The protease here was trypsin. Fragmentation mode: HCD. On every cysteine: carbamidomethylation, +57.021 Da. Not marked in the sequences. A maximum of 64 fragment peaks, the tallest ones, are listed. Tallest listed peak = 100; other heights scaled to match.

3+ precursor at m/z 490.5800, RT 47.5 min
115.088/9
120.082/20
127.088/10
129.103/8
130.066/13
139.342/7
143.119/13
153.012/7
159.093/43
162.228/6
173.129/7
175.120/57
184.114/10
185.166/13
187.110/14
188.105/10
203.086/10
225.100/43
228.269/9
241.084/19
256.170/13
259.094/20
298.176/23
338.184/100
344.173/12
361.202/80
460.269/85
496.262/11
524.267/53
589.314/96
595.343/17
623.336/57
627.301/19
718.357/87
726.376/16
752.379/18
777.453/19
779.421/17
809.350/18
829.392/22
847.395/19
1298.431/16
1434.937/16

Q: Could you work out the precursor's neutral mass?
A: 1468.718 Da, which is the difference m/z − 1.00728 multiplied by 3.

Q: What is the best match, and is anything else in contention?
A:
1. SHLWVEEEVWR - 0.99

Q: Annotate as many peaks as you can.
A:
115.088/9 [?]
120.082/20 [?]
127.088/10 [?]
129.103/8 [?]
130.066/13 [?]
139.342/7 [?]
143.119/13 [?]
153.012/7 [?]
159.093/43 [Imm-W]
162.228/6 [?]
173.129/7 [?]
175.120/57 [y1]
184.114/10 [?]
185.166/13 [?]
187.110/14 [?]
188.105/10 [?]
203.086/10 [?]
225.100/43 [b2]
228.269/9 [?]
241.084/19 [int(EE-H2O)]
256.170/13 [?]
259.094/20 [int(EE)]
298.176/23 [?]
338.184/100 [b3]
344.173/12 [y2-NH3]
361.202/80 [y2]
460.269/85 [y3]
496.262/11 [?]
524.267/53 [b4]
589.314/96 [y4]
595.343/17 [a5]
623.336/57 [b5]
627.301/19 [?]
718.357/87 [y5]
726.376/16 [?]
752.379/18 [b6]
777.453/19 [?]
779.421/17 [?]
809.350/18 [?]
829.392/22 [y6-H2O]
847.395/19 [y6]
1298.431/16 [?]
1434.937/16 [?]

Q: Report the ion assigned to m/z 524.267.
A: You are looking at b4 at m/z 524.267, which corresponds to the first 4 residues (SHLW), charge 1+.